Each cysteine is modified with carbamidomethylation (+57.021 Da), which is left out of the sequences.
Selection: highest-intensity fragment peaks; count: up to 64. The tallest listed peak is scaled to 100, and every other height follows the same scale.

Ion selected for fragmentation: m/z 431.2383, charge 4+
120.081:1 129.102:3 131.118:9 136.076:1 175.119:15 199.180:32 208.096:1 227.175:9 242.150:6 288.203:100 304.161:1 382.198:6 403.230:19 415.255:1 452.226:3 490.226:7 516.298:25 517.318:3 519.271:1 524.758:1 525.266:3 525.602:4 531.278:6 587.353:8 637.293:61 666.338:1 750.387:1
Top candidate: LQSDAHKINQALDIR
Confidence: 90%
PTMs: none
Elemental formula: C73H124N24O24
Calculated mass: 1720.9220 Da
Mass error: +1.2 ppm
Explained intensity: 46%
Bond coverage: 5 of 14
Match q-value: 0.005
From protein: Agglutination protein (tolC, Q88EE6)
Stretches of unproven order: L1-Q2, S3-Q10, A11-L12
Marked peaks: 175.12 (y1), 242.15 (b2), 288.20 (y2), 403.23 (y3), 452.23 (int. DAHK), 587.35 (y5)

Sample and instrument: The origin of the sample is Pseudomonas putida KT2440. Sample details: strain: PaW85 (KT2440 isogenic); material: whole cells; genotype: rluA deletion; medium: M9 glucose + casamino acids; time: mid-log phase. Protease used: trypsin. Instrument of acquisition: LTQ Orbitrap XL.